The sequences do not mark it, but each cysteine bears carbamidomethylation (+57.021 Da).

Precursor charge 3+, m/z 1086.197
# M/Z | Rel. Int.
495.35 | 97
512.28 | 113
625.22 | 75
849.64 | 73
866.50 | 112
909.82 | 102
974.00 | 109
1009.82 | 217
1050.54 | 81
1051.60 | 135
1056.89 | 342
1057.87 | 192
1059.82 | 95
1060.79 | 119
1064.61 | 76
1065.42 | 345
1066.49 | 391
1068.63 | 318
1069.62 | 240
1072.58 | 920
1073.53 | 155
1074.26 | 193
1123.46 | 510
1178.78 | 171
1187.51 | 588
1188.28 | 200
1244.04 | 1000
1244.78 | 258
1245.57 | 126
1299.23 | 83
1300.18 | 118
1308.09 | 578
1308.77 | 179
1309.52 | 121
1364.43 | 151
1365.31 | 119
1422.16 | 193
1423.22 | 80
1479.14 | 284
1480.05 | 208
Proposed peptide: EK(+43.01)NDLQLQVQAEAEGLADAEERCDQLIK (very weak, 30%) / (+43.01)-EKNDLQLQVQAEAEGLADAEERCDQLIK (very weak, 10%) / none of these (weak, 60%)
The fragments leave the site open.
Annotation (top candidate): 512.28 b4-H2O, 625.22 b5-H2O, 909.82 y16++ or y24+++, 974.00 y17++, 1009.82 y18++, 1064.61 y19-H2O++, 1123.46 y20++, 1187.51 y21++, 1244.04 y22++, 1308.09 y23++, 1364.43 y24++, 1422.16 y25++, 1479.14 y26++

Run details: Biological source: Mus musculus. The peptides come from proteins digested with trypsin. Data acquired on LTQ Orbitrap Elite. Fragment masses are of low resolution, good to about 0.5 m/z.